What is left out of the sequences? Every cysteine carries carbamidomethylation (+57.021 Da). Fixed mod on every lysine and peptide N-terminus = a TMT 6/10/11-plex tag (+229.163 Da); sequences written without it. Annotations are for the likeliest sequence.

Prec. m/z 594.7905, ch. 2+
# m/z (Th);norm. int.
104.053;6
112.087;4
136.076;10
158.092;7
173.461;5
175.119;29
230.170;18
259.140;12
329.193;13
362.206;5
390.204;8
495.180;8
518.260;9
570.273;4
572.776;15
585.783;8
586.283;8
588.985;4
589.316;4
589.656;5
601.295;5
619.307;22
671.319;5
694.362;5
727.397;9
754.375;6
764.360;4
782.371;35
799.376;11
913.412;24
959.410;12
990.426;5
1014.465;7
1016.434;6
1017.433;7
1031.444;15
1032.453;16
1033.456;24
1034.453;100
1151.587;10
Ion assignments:
  175.119 y1+ +R
  570.273 y4+ +YMT
  671.319 y5+ +T
  799.376 y6+ +Q
  390.204 b1+ +C
  518.260 b2+ +Q
  619.307 b3+ +T
  782.371 b4+ +Y
  913.412 b5+ +M
  1014.465 b6+ +T
  158.092 y1-NH3+
  259.140 y2-NH3+
  601.295 b3-H2O+
  764.360 b4-H2O+
  362.206 a1+
  754.375 a4+
  585.783 p-H2O++
  104.053 imm(M)
  112.087 imm(R-NH3)
  136.076 imm(Y)
  230.170 cleaved tag
  586.283 p-H2O++ iso1
Proposed sequence: CQTYMTR (confidence 99%)
Chemical formula: C46[13C]4H82N13[15N]O15S2 | Precursor mass error: +2.9 ppm | Share of listed intensity explained: 48% | Bonds covered: 6 of 6 | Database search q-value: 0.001 | Neutral mass: 1187.566 Da | Peptide ends: one end was not made by the enzyme | Order not shown by the fragments: none

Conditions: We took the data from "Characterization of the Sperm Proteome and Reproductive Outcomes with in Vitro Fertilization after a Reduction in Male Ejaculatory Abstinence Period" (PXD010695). Source organism: Homo sapiens. The sample: material: sperm from semen; clinical group: normal. The digesting enzyme was trypsin. Spectra were acquired by HCD fragmentation; the instrument was Orbitrap Fusion.